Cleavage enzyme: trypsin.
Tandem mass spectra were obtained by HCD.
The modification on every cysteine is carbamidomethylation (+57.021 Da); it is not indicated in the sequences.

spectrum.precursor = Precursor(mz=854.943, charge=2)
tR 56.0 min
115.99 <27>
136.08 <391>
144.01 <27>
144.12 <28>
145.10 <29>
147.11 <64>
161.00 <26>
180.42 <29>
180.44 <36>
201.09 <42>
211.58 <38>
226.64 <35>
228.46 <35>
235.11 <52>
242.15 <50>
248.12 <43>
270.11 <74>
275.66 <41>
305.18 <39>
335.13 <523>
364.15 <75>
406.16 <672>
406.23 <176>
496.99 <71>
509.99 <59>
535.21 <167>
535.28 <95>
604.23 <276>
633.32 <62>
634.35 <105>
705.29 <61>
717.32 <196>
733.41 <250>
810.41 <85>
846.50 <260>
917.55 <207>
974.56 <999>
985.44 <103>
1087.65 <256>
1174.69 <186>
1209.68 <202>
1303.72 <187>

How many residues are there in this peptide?
It contains 16 residues.

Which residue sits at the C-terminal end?
K (lysine).

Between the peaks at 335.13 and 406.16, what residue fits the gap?
The two peaks differ by 71.03; this matches alanine (A), residue mass 71.04.

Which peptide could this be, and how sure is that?
[+42.0106]-EYAESIGAIVVETSAK (prob. 0.99)

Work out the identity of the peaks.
{"136.08": "imm. Y", "147.11": "y1", "201.09": "int(AE)", "235.11": "int(YA)", "242.15": "int(IGA)", "305.18": "y3", "335.13": "b2", "364.15": "int(YAE)", "406.16": "b3", "406.23": "y4", "535.21": "b4", "535.28": "y5", "604.23": "b5-18", "634.35": "y6", "717.32": "b6-18", "733.41": "y7", "846.50": "y8", "917.55": "y9", "974.56": "y10", "1087.65": "y11", "1174.69": "y12", "1303.72": "y13"}

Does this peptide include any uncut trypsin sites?
Zero.

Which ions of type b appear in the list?
b2, b3 and b4.

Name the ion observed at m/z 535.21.
The ion b4 gives the peak at m/z 535.21; it corresponds to the first 4 residues (EYAE), charge 1+.

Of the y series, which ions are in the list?
y1, y3, y4, y5, y6, y7, y8, y9, y10, y11, y12 and y13.